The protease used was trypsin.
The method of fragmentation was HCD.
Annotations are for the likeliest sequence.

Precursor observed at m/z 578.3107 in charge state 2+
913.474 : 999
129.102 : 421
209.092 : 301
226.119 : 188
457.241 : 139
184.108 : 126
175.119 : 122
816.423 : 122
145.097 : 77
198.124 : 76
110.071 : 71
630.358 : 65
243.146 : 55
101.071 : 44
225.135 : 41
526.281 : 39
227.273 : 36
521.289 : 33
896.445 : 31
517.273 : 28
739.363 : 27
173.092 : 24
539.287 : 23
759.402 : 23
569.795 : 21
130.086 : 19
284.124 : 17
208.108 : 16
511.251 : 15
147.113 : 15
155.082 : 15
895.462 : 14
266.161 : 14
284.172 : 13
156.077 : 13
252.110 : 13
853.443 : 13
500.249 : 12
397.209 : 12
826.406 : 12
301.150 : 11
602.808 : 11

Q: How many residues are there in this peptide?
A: Peptide length = 10 residues.

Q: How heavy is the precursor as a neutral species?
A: 1154.607 Da, which is the difference m/z − 1.00728 multiplied by 2.

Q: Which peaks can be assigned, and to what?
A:
y8	913.474
b2-17	226.119
y8(2+)	457.241
y1	175.119
y7	816.423
y5	630.358
b2	243.146
b2-18	225.135
y9(2+)	521.289
y8-17	896.445
y4	517.273
y6	759.402
prec-17(2+)	569.795
int. PGE	284.124
int. PGELN	511.251
int. PG	155.082
y8-18	895.462
y4-17	500.249
int. PGEL	397.209

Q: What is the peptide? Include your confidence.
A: NKPGELNIDR (almost certain, 99%)

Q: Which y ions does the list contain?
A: y1, y4, y5, y6, y7, y8 and y9.

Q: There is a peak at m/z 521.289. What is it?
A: The ion y9(2+) gives the peak at m/z 521.289; it corresponds to the last 9 residues (KPGELNIDR), charge 2+.

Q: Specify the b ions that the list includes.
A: b2.

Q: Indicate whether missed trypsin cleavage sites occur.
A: No.